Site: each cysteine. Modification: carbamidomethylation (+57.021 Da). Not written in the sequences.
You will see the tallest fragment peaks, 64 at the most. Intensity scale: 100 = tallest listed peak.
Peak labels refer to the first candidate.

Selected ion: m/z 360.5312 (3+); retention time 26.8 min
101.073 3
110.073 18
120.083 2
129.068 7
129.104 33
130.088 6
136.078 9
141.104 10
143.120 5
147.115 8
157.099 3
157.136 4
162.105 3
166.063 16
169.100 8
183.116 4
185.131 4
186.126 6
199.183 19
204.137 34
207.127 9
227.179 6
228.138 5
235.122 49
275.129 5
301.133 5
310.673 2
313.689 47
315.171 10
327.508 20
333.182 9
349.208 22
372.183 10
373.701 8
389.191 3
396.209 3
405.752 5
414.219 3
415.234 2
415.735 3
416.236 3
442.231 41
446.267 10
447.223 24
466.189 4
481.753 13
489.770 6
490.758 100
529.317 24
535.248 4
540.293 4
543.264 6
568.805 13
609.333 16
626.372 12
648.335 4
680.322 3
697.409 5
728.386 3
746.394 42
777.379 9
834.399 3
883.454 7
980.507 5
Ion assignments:
147.115 y1 +K
204.137 y2 +G
333.182 y3 +E
446.267 y4 +L
609.333 y5 +Y
746.394 y6 +H
373.701 y6++
883.454 y7 +H
442.231 y7++
980.507 y8 +P
490.758 y8++
327.508 y8+++
129.104 y1-H2O
130.088 y1-NH3
186.126 y2-H2O
315.171 y3-H2O
728.386 y6-H2O
481.753 y8-H2O++
540.293 p++
207.127 internal PH-CO
235.122 internal PH
275.129 internal HH
301.133 internal HY
372.183 internal PHH
414.219 internal HYL
535.248 internal PHHY
543.264 internal HYLE
648.335 internal PHHYL
777.379 internal PHHYLE
110.073 H immonium
136.078 Y immonium
Rank 1: VPHHYLEGK
Confidence: 99%
Modifications: none
Molecular formula: C50H74N14O13
Calculated monoisotopic mass: 1078.5560 Da
Matched intensity: 64%
From protein: Ornithine carbamoyltransferase (argF, A0AAW9K323)
Observed mass: 1078.572 Da
Order not fixed by the main ion series: none

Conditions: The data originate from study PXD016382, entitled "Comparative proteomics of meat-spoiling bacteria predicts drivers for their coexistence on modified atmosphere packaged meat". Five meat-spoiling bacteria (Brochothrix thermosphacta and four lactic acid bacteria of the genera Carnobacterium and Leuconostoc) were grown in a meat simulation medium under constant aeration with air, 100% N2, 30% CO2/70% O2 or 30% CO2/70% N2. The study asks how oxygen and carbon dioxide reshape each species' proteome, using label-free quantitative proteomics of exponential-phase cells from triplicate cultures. Sample conditions: material: bacterial cells; medium: meat simulation medium; time: exponential growth phase. The protein sample was treated with trypsin for digestion. Instrument and fragmentation method: Q Exactive HF-X, HCD.